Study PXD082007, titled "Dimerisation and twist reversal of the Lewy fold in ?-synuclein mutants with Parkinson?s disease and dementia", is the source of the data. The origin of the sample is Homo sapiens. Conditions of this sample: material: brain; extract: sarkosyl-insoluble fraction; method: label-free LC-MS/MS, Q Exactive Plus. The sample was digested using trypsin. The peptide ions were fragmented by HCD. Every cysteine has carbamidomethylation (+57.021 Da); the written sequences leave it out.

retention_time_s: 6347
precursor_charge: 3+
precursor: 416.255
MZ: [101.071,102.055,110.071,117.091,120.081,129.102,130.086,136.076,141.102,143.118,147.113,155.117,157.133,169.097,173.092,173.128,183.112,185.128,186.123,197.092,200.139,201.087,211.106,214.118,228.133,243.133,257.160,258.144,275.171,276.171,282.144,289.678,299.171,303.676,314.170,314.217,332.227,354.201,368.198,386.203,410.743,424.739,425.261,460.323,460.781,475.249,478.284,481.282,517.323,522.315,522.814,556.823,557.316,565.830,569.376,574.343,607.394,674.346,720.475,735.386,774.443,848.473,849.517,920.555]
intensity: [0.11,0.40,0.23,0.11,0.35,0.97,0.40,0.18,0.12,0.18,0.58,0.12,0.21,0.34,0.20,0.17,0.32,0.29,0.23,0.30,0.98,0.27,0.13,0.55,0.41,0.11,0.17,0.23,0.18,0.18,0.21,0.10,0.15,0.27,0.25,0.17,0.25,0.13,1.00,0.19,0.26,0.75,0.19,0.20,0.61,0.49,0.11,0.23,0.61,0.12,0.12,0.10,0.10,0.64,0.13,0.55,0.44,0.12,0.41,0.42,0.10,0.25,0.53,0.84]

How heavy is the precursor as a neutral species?
The neutral mass is 1245.743 Da, from (m/z − 1.00728) × 3.

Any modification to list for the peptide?
No, none to report.

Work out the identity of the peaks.
147.113 is y1+ +K | 332.227 is y3+ +GK | 460.323 is y4+ +K | 607.394 is y5+ +F | 720.475 is y6+ +L | 849.517 is y7+ +E | 425.261 is y7++ | 920.555 is y8+ +A | 460.781 is y8++ | 517.323 is y9++ +L | 574.343 is y10++ +N | 214.118 is b2+ +VN | 129.102 is y1-H2O+ | 130.086 is y1-NH3+ | 314.217 is y3-H2O+ | 565.830 is y10-NH3++ | 197.092 is b2-NH3+ | 186.123 is a2+ | 299.171 is internal-NLA | 314.170 is internal-LAE | 102.055 is immonium E | 120.081 is immonium F

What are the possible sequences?
VNLAELFKGKK (99%)

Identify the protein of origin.
Peroxiredoxin-5, mitochondrial (PRDX5, P30044), residues 76 to 86.

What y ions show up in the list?
y1, y3, y4, y5, y6, y7, y8, y9 and y10.